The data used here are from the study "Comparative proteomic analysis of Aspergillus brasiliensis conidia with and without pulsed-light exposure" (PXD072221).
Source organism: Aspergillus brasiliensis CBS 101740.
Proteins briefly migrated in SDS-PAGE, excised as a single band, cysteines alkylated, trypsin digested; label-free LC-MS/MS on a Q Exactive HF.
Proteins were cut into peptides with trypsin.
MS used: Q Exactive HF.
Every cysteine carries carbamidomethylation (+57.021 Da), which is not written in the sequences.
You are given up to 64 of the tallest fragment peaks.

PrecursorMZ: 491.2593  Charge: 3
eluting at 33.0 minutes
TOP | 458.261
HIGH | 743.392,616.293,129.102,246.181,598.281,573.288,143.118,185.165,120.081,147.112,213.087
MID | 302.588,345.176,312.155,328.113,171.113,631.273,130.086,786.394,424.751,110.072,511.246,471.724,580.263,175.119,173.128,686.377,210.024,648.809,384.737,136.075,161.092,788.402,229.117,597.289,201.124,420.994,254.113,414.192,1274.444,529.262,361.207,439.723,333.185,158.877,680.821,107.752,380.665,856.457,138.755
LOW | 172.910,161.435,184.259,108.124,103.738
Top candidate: KTDPSSLGIDPDVK
P(correct): 0.99
Modifications: none | Monoisotopic mass: 1470.7566 Da | Precursor error: -0.4 ppm | Matched intensity: 67%
Assigned peaks:
129.102	y1-H2O
130.086	y1-NH3
143.118	int. LG-CO
147.112	y1
171.113	int. LG
173.128	int. SL-CO
201.124	int. SL
213.087	int. DP
229.117	int. ID
246.181	y2
312.155	int. PDV
328.113	int. DPD
345.176	b3
361.207	y3
458.261	y4
511.246	b5-H2O
529.262	b5
573.288	y5
598.281	b6-H2O
616.293	b6
686.377	y6
743.392	y7
786.394	b8